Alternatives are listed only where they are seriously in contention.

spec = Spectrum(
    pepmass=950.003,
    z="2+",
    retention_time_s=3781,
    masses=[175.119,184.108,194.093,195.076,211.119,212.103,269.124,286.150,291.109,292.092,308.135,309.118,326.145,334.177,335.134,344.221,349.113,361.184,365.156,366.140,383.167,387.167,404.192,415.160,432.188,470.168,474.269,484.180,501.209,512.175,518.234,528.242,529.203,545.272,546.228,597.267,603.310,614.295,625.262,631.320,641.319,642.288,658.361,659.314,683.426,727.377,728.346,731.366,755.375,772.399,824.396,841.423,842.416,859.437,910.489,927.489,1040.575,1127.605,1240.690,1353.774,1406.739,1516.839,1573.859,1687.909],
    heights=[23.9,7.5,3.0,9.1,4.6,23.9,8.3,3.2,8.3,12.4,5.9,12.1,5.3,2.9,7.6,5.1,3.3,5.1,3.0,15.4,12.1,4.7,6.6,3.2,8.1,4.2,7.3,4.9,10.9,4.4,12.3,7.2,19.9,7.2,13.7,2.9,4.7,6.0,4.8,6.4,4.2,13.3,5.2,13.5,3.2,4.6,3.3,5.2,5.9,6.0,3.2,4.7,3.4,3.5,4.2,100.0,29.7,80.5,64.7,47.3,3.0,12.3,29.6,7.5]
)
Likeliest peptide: NPNGYLLSLPVQELADR
ID confidence: confident
Modifications: none; Formula: C84H135N23O27; Theoretical neutral mass: 1897.9898 Da; Intensity explained: 83%; Residues whose order the peaks leave open: N1-P2, P10-V11, A15-D16
Ions assigned:
y_1	175.119
a_2	184.108
b_2-18	194.093
b_2-17	195.076
b_2	212.103
internal PNG	269.124
b_3-18	308.135
b_3-17	309.118
b_3	326.145
internal GYL	334.177
internal NGY	335.134
y_3	361.184
b_4-18	365.156
b_4-17	366.140
b_4	383.167
internal PNGY	432.188
y_4	474.269
a_5	518.234
b_5-17	529.203
internal PNGYL	545.272
b_5	546.228
y_5	603.310
a_6	631.320
b_6-17	642.288
b_6	659.314
y_6	731.366
b_7-17	755.375
b_7	772.399
b_8-18	841.423
b_8	859.437
y_8	927.489
y_9	1040.575
y_10	1127.605
y_11	1240.690
y_12	1353.774
y_13	1516.839
y_14	1573.859
y_15	1687.909

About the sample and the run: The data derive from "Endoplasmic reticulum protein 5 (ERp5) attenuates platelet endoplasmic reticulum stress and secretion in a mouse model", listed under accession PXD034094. The sample material stems from Mus musculus. Conditions of this sample: genotype: wild type; material: platelet releasate; treatment: thrombin 0.5 U/ml; time: 5 min; sex: male. Protein cleavage by trypsin. MS instrument: Q Exactive HF | fragmentation: HCD.